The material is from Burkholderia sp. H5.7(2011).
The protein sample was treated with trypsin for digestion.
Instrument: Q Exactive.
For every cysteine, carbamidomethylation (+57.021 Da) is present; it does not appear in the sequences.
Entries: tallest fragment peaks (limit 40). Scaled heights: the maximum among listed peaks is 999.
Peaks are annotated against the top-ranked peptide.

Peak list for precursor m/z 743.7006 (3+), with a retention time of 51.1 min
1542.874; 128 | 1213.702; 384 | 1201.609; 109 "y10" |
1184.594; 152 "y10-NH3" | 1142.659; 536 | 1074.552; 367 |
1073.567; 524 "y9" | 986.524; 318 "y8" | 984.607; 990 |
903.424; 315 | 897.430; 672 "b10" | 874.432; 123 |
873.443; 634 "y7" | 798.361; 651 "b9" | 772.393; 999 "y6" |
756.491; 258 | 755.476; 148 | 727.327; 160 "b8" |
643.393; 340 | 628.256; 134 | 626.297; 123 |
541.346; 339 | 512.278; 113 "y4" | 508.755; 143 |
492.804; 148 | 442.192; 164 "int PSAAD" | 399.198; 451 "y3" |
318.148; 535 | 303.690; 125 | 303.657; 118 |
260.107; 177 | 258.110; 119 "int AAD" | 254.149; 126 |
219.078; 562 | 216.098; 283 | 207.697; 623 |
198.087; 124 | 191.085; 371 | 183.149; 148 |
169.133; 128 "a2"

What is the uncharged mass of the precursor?
Take the m/z, subtract 1.00728, multiply what remains by 3, and you get 2228.080 Da.

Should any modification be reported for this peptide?
No modification to report.

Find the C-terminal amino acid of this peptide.
Lysine, written K.

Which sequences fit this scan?
VPSAADADAVMQSLTPYLHDK, 99%

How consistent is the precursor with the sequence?
That is an error of +0.7 ppm, since the calculated m/z is 743.7001.

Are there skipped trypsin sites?
No site was missed.